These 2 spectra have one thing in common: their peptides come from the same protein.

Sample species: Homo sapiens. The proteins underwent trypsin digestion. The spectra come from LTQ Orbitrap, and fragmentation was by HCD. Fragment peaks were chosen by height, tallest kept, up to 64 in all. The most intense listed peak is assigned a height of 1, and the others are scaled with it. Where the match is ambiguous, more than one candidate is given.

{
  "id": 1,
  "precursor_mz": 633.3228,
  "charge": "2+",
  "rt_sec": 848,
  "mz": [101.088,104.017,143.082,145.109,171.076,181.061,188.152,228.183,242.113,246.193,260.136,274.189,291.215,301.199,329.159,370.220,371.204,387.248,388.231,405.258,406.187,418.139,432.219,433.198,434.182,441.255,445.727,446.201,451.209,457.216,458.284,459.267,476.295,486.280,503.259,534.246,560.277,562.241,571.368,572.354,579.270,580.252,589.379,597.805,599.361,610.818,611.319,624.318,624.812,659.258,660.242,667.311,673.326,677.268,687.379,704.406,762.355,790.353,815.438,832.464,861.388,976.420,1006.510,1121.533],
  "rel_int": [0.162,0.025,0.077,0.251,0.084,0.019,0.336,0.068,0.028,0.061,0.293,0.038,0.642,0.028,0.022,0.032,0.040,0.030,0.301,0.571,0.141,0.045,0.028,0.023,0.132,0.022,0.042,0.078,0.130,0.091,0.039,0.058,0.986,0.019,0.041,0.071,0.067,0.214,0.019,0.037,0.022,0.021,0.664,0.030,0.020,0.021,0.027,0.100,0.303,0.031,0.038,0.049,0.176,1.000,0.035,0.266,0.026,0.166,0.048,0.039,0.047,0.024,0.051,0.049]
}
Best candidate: [iTRAQ4plex]-DC[Propionamide]QDIANK[iTRAQ4plex]
Match probability: 0.90
Alternatives: -
Identified fragments: 291.215 -> y(1) +K[iTRAQ4plex]; 405.258 -> y(2) +N; 476.295 -> y(3) +A; 589.379 -> y(4) +I; 704.406 -> y(5) +D; 832.464 -> y(6) +Q; 1006.510 -> y(7) +C[Propionamide]; 260.136 -> b(1) +[iTRAQ4plex]-D; 434.182 -> b(2) +C[Propionamide]; 562.241 -> b(3) +Q; 677.268 -> b(4) +D; 790.353 -> b(5) +I; 861.388 -> b(6) +A; 274.189 -> y(1)-17; 387.248 -> y(2)-18; 388.231 -> y(2)-17; 458.284 -> y(3)-18; 459.267 -> y(3)-17; 571.368 -> y(4)-18; 572.354 -> y(4)-17; 687.379 -> y(5)-17; 815.438 -> y(6)-17; 659.258 -> b(4)-18; 660.242 -> b(4)-17; 406.187 -> a(2); 534.246 -> a(3); 762.355 -> a(5); 624.318 -> prec-18^2+; 624.812 -> prec-17^2+; 418.139 -> int C[Propionamide]QD; 145.109 -> intact tag

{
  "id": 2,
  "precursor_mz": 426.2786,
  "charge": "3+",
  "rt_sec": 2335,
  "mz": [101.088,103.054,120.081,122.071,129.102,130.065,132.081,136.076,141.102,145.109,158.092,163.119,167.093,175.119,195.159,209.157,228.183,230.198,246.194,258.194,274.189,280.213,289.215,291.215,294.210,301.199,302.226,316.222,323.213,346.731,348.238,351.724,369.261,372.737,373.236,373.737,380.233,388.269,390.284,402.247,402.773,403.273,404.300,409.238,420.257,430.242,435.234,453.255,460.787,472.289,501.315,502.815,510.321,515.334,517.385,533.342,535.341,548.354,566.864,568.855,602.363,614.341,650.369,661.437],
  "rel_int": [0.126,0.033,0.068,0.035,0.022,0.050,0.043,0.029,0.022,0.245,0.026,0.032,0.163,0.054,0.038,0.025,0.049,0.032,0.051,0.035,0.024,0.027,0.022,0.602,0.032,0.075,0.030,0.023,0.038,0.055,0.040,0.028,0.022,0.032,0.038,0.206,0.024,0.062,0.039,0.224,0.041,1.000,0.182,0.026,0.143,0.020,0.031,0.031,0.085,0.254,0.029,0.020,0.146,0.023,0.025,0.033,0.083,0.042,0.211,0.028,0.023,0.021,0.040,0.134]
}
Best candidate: [iTRAQ4plex]-IVN[Deamidated]LK[iTRAQ4plex]EK[iTRAQ4plex]
Match probability: 0.99
Alternatives: -
Identified fragments: 291.215 -> y(1) +K[iTRAQ4plex]; 420.257 -> y(2) +E; 346.731 -> y(3)^2+ +K[iTRAQ4plex]; 403.273 -> y(4)^2+ +L; 460.787 -> y(5)^2+ +N[Deamidated]; 510.321 -> y(6)^2+ +V; 258.194 -> b(1) +[iTRAQ4plex]-I; 472.289 -> b(3) +VN[Deamidated]; 274.189 -> y(1)-17; 402.247 -> y(2)-18; 501.315 -> y(6)-18^2+; 230.198 -> a(1); 515.334 -> int LK[iTRAQ4plex]E; 145.109 -> intact tag

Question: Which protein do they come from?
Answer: Fibrinogen gamma chain (FGG, P02679).

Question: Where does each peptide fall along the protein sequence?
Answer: IVNLKEK (147-153), DCQDIANK (178-185).

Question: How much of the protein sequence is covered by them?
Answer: 15 of 453 amino acid residues (3%).